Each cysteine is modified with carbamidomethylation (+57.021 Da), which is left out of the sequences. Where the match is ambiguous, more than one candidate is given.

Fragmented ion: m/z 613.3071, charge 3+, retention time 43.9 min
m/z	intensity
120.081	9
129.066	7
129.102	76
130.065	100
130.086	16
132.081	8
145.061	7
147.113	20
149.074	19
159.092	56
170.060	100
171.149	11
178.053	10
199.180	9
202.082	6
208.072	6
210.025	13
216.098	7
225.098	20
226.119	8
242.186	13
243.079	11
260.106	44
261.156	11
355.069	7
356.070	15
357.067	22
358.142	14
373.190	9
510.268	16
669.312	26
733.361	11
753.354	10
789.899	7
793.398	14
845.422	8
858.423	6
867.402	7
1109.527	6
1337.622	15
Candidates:
#1 MQLKPMEINPEMLNK + a sodium ion in place of a proton (+21.982 Da) (site open) | 0.90
Protein match: Ubiquitin carboxyl-terminal hydrolase isozyme L1 (UCHL1, P09936); Protein positions: 1-15; Protein's organism: Homo sapiens; Observed mass: 1836.899 Da
Fragment assignments: 129.102 = y1-H2O, 130.086 = y1-NH3, 147.113 = y1, 243.079 = b2-NH3, 260.106 = b2, 261.156 = y2, 358.142 = PME internal, 373.190 = b3, 669.312 = y11^2, 733.361 = y12^2, 753.354 = y6, 789.899 = y13^2, 845.422 = y14-NH3^2, 858.423 = b7, 867.402 = y7, 1109.527 = y9, 1337.622 = y11

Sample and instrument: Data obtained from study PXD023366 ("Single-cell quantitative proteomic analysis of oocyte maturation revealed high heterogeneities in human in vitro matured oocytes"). Organism of origin: Homo sapiens. Protein digestion was performed with trypsin. The spectra come from Q Exactive HF, and fragmentation was by HCD.